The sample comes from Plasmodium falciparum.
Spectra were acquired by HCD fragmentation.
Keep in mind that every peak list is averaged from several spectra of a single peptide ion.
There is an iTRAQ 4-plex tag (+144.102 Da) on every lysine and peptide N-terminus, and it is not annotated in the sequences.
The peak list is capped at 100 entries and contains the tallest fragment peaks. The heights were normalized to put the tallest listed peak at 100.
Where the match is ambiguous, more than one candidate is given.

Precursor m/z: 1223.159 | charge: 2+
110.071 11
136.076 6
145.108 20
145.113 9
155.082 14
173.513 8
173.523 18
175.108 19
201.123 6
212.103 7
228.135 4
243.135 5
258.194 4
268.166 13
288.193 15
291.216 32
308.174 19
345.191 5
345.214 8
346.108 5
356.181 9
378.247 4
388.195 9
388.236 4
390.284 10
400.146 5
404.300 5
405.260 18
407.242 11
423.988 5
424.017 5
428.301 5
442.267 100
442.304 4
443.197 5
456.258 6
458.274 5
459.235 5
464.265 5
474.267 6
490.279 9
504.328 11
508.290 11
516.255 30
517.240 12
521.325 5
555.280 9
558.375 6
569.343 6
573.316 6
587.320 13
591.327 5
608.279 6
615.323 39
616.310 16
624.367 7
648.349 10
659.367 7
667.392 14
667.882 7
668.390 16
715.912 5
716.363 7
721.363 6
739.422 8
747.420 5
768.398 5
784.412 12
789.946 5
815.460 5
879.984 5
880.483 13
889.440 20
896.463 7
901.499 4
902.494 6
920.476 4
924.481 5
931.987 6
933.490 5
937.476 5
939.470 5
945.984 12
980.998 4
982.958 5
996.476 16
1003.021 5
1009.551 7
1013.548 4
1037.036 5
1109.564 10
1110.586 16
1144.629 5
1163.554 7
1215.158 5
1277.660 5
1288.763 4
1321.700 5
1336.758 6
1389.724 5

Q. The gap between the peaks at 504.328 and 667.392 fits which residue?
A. The distance between the peaks is 163.064, which fits the residue mass of tyrosine (Y), 163.063.

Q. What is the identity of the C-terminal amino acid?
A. K, lysine.

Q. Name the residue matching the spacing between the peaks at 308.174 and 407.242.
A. The observed gap, 99.068, agrees with the residue mass of valine (V), 99.068.

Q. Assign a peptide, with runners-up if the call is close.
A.
#1 YVTTGTNDILLTINDYVNK [0.99]

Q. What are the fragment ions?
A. 136.076: imm Y; 145.108: cleaved tag; 291.216: y_1; 308.174: b_1; 388.236: y_2-NH3; 405.260: y_2; 407.242: b_2; 442.267: internal-LTIN; 490.279: b_3-H2O; 504.328: y_3; 508.290: b_3; 591.327: b_4-H2O; 648.349: b_5-H2O; 667.392: y_4; 896.463: y_6; 996.476: b_8; 1009.551: y_7; 1109.564: b_9; 1110.586: y_8; 1336.758: y_10

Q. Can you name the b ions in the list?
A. b1, b2, b3, b8 and b9.

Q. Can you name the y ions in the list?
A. y1, y2, y3, y4, y6, y7, y8 and y10.

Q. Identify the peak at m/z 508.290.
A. The peak at m/z 508.290 comes from b_3, that is, the first 3 residues (YVT), charge 1+.